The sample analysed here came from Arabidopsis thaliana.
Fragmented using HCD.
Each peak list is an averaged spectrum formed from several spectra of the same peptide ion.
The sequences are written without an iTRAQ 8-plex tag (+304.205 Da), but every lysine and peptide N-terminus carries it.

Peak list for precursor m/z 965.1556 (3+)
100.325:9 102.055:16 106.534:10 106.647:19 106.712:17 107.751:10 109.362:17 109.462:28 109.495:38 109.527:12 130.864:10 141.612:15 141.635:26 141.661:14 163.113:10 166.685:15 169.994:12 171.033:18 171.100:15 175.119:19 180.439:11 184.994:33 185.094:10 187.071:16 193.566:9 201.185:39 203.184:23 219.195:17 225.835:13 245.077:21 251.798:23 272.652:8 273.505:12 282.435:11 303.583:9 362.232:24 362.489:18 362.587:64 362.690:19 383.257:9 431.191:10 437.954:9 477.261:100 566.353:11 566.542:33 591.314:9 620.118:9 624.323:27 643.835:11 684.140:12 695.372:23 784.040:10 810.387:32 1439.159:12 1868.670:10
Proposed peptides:
  GDFADEASATTESDIEETLKR (confidence 90%)
PTMs: only the fixed ones; Chemical formula: C108[13C]14H197N31[15N]2O47; Calculated monoisotopic mass: 2892.4450 Da; Bonds covered: 6 of 20; Protein's organism: Arabidopsis thaliana
Fragment annotation: b2 = 477.261, b5 = 810.387, b3 = 624.323, b1 = 362.232, b4 = 695.372, y1 = 175.119, imm E = 102.055